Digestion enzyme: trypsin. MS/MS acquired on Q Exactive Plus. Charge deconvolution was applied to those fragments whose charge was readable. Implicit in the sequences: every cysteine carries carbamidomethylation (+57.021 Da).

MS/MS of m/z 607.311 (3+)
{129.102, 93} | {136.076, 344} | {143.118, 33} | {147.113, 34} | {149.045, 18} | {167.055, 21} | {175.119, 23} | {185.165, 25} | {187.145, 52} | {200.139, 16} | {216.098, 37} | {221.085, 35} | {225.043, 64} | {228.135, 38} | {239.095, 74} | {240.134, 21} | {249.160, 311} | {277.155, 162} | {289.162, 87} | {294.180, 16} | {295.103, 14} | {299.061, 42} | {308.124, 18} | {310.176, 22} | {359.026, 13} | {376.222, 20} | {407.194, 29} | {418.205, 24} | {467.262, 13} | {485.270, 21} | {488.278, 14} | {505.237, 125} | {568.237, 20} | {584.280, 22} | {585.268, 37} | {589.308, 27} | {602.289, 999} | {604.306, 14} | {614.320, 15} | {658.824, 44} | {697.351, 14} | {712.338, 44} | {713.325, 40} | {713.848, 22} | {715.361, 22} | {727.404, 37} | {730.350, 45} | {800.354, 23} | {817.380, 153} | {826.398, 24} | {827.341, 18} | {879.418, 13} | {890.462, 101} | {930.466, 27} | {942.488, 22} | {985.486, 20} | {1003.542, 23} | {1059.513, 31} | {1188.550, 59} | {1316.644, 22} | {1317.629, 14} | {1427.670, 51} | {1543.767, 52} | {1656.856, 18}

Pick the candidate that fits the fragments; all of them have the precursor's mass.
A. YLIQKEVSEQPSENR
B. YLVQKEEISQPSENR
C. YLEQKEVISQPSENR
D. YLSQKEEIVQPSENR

Answer: B, YLVQKEEISQPSENR.

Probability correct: 99%
Peak annotations: 175.119 is y1; 289.162 is y2; 418.205 is y3; 505.237 is y4; 602.289 is y5; 730.350 is y6; 817.380 is y7; 930.466 is y8; 1059.513 is y9; 1188.550 is y10; 1316.644 is y11; 658.824 is y11 2+; 1543.767 is y13; 1656.856 is y14; 277.155 is b2; 376.222 is b3; 890.462 is b7; 1003.542 is b8; 584.280 is y5-H2O; 585.268 is y5-NH3; 712.338 is y6-H2O; 713.325 is y6-NH3; 800.354 is y7-NH3; 1427.670 is y12-NH3; 713.848 is y12-H2O 2+; 249.160 is a2; 200.139 is int(VQ-CO); 216.098 is int(SQ); 228.135 is int(VQ); 485.270 is int(VQKE); 136.076 is immonium Y